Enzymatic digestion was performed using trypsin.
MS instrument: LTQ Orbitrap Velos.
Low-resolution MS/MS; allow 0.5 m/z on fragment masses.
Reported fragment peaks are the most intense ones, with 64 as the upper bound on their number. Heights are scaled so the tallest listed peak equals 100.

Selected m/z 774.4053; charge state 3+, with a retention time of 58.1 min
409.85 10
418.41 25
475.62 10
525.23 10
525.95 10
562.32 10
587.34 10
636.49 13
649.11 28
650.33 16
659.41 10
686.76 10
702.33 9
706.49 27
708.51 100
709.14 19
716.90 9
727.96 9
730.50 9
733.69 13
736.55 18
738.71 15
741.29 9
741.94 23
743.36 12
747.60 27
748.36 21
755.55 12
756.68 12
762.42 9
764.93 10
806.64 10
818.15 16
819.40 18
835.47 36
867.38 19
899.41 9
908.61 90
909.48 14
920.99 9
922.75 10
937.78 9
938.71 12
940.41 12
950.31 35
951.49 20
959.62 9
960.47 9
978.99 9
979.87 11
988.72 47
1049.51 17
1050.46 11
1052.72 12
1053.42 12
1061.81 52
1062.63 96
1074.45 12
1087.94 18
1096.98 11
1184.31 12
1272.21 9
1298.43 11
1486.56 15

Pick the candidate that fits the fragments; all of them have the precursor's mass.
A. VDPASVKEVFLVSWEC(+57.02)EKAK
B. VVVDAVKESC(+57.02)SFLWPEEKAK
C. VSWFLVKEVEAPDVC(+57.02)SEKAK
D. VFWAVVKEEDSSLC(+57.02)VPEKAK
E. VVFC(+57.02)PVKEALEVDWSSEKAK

Option E, VVFC(+57.02)PVKEALEVDWSSEKAK.

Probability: 99%
Ions assigned:
- y5, 562.32
- y6, 649.11
- y7, 835.47
- y8, 950.31
- y8^2, 475.62
- y9, 1049.51
- y9^2, 525.23
- y16^2, 908.61
- y18^2, 1061.81
- y18^3, 708.51
- b6, 702.33
- b12^2, 686.76
- b13, 1486.56
- b18^2, 1052.72
- b19^2, 1087.94
- y17^2 or b17^2, 988.72
- y8+i, 951.49
- y9+i, 1050.46